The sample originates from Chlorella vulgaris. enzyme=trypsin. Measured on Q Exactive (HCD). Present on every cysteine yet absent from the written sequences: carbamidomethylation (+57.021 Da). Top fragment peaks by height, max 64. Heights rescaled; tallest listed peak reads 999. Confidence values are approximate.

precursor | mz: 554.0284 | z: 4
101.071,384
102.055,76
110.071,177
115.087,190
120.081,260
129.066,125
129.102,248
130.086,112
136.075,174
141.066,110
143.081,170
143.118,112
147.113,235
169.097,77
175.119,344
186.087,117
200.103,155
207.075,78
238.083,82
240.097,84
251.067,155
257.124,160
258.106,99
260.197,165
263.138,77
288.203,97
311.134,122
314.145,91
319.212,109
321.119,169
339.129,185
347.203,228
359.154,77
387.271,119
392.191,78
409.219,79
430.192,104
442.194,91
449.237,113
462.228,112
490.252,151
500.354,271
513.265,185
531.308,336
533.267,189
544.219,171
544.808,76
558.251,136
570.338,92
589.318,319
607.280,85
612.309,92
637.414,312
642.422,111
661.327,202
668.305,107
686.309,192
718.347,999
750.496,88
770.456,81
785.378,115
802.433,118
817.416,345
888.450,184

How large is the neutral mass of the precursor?
2212.084 Da, the result of (m/z minus 1.00728) times 4.

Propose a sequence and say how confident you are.
AADTAQQVVGGAQQAVGGAADTAR
Conf.: 99%

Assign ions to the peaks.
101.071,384 imm. Q
102.055,76 ?
110.071,177 ?
115.087,190 a2
120.081,260 ?
129.066,125 ?
129.102,248 ?
130.086,112 ?
136.075,174 ?
141.066,110 ?
143.081,170 b2
143.118,112 ?
147.113,235 ?
169.097,77 ?
175.119,344 y1
186.087,117 int. GGA
200.103,155 int. GAA
207.075,78 ?
238.083,82 ?
240.097,84 b3-H2O
251.067,155 ?
257.124,160 int. GAQ
258.106,99 b3
260.197,165 ?
263.138,77 ?
288.203,97 ?
311.134,122 ?
314.145,91 int. GGAQ
319.212,109 ?
321.119,169 ?
339.129,185 ?
347.203,228 y3
359.154,77 b4
387.271,119 ?
392.191,78 ?
409.219,79 ?
430.192,104 b5
442.194,91 ?
449.237,113 ?
462.228,112 y4
490.252,151 ?
500.354,271 ?
513.265,185 ?
531.308,336 ?
533.267,189 y5
544.219,171 ?
544.808,76 ?
558.251,136 b6
570.338,92 ?
589.318,319 ?
607.280,85 ?
612.309,92 ?
637.414,312 ?
642.422,111 ?
661.327,202 y7
668.305,107 b7-H2O
686.309,192 b7
718.347,999 y8
750.496,88 ?
770.456,81 ?
785.378,115 b8
802.433,118 ?
817.416,345 y9
888.450,184 y10

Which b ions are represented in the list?
b2, b3, b4, b5, b6, b7 and b8.

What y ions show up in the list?
y1, y3, y4, y5, y7, y8, y9 and y10.

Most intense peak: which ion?
Identity of m/z 718.347: y8 - the last 8 residues (GGAADTAR), charge 1+.